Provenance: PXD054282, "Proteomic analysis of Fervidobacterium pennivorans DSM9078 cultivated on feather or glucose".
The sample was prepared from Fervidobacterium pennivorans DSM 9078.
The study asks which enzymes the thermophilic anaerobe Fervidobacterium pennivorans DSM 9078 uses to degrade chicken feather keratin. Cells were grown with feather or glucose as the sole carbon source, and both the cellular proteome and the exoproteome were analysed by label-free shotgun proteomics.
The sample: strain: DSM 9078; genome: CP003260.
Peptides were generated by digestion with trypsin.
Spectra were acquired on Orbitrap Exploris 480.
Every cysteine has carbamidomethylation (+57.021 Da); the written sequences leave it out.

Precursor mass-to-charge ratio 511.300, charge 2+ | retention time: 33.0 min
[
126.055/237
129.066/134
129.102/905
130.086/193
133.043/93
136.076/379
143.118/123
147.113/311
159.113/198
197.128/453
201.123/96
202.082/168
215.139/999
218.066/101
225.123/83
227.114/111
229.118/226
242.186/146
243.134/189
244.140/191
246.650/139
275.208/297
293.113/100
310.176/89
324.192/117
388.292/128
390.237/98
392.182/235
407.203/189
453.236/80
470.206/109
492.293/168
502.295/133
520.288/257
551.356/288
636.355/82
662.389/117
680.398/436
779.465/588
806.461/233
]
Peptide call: EIVEYLKK - 99%
Theoretical neutral mass: 1020.5855 Da
Matched intensity: 67%
Backbone bonds with an ion: 6 of 7
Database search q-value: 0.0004
Protein: NADH-quinone oxidoreductase, E subunit (Ferpe_1117, H9UCH5)
Protein positions: 94-101
Precursor neutral mass: 1020.585 Da
What each peak is: 147.11 y1 +K, 275.21 y2 +K, 388.29 y3 +L, 551.36 y4 +Y, 680.40 y5 +E, 779.47 y6 +V, 390.24 y6^2+, 243.13 b2 +EI, 129.10 y1-H2O, 130.09 y1-NH3, 662.39 y5-H2O, 225.12 b2-H2O, 324.19 b3-H2O, 453.24 b4-H2O, 215.14 a2, 502.30 parent-H2O^2+, 201.12 int(VE-CO), 229.12 int(VE), 242.19 int(LK), 293.11 int(EY), 392.18 int(VEY), 136.08 imm. Y